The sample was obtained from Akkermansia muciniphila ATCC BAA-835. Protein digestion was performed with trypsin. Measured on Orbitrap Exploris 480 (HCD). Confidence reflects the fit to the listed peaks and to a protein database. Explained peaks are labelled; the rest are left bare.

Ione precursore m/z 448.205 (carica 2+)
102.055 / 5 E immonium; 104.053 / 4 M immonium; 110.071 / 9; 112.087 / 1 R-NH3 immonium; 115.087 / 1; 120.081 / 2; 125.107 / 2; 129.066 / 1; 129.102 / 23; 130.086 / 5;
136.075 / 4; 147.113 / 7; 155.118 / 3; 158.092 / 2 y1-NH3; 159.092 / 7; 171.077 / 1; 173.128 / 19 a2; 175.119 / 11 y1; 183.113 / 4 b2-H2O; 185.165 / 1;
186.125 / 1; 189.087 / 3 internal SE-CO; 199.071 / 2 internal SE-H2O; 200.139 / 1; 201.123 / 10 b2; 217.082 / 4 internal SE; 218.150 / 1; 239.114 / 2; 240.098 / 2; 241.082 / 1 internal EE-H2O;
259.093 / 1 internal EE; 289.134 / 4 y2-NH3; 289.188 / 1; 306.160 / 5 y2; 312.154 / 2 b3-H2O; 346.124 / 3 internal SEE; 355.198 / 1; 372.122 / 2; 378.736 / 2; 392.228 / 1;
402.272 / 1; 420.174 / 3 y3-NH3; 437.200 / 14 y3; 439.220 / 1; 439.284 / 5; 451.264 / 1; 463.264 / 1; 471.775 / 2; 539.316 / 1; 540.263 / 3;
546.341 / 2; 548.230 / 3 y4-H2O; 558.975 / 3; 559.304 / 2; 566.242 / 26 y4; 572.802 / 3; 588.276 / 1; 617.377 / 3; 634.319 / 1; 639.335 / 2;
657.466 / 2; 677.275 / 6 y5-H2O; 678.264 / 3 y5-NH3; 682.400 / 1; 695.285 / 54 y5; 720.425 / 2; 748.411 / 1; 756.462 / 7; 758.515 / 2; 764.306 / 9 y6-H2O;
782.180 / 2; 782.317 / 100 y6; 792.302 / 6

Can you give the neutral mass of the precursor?
Multiplying (m/z − 1.00728) by 2 gives a neutral mass of 894.395 Da.

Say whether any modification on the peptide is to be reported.
No.

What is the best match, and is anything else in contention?
1) LSEEMMR, very strong
Probable co-eluting peptide: AKSDWPEKLAAK, 3+, precursor 448.58. Ions: y1 (147.11), b2 (200.14), y2 (218.15), y3 (289.19), y4 (402.27), b5 (588.28), y7 (756.46)